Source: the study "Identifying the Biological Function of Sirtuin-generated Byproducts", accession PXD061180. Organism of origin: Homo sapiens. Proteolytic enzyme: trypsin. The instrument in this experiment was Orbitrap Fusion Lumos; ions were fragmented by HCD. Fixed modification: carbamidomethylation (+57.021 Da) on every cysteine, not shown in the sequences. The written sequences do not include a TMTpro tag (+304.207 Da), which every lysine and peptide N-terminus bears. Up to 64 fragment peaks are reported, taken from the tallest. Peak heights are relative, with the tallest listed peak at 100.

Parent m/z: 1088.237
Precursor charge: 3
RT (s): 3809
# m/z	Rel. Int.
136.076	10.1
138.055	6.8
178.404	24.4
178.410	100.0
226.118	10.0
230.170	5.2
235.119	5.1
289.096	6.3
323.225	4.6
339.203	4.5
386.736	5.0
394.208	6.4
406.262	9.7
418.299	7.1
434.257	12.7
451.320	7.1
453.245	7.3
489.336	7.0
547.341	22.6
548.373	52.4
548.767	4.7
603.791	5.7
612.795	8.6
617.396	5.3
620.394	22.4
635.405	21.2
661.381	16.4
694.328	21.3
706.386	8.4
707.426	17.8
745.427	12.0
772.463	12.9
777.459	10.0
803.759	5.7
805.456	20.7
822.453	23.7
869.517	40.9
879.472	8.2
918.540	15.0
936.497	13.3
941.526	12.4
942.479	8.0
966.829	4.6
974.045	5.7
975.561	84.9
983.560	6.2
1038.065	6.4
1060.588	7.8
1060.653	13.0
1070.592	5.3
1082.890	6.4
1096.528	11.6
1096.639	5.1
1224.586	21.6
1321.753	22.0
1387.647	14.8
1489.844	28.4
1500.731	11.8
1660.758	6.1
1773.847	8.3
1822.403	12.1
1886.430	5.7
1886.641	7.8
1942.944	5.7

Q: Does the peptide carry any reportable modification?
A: Yes, deamidation on N5.

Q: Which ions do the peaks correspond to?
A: 451.32 is y1 +K, 548.37 is y2 +P, 635.41 is y3 +S, 772.46 is y4 +H, 386.74 is y4²⁺, 869.52 is y5 +P, 983.56 is y6 +N, 1096.64 is y7 +I, 1321.75 is y9 +PQ, 661.38 is y9²⁺, 1489.84 is y11 +PA, 745.43 is y11²⁺, 406.26 is b1 +T, 620.39 is b3 +TL, 707.43 is b4 +S, 822.45 is b5 +N(+0.98), 879.47 is b6 +G, 936.50 is b7 +G, 1096.53 is b8 +C, 1224.59 is b9 +Q, 1387.65 is b10 +Y, 1500.73 is b11 +L, 1660.76 is b12 +C, 1773.85 is b13 +L, 617.40 is y3-H2O, 226.12 is int PQ, 235.12 is int PH, 289.10 is int CQ, 339.20 is int PQI, 394.21 is int PAPQ, 453.25 is int PQIN, 136.08 is imm. Y

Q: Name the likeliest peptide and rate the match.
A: TTLSN(+0.98)GGCQYLCLPAPQINPHSPK
Assignment confidence: very strong, 99%